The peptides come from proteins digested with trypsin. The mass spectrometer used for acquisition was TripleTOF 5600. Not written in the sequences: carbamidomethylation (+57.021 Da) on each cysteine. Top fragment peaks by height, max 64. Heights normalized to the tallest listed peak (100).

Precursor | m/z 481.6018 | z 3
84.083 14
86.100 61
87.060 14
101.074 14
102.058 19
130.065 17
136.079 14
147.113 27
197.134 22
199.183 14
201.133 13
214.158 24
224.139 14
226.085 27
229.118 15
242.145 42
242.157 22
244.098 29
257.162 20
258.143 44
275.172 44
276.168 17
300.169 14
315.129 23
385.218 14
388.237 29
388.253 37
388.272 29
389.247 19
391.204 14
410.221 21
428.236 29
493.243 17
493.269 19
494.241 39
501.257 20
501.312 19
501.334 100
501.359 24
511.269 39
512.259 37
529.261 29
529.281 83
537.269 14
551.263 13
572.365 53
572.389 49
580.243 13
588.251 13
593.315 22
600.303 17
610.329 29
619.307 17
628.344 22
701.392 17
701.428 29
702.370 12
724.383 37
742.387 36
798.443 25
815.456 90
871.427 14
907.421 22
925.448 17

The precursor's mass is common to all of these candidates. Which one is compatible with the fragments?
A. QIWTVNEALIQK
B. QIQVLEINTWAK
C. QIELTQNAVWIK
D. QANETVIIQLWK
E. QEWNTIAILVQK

A (QIWTVNEALIQK).

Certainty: 99%
Assigned peaks:
147.113,y1
214.158,a2
224.139,b2-H2O
242.145,b2
257.162,y2-H2O
258.143,y2-NH3
275.172,y2
300.169,IW internal
315.129,NEA internal
388.253,y3
410.221,b3-H2O
428.236,b3
501.334,y4
511.269,b4-H2O
512.259,b4-NH3
529.281,b4
572.365,y5
610.329,b5-H2O
628.344,b5
701.428,y6
724.383,b6-H2O
742.387,b6
798.443,y7-NH3
815.456,y7
871.427,b7
925.448,b8-NH3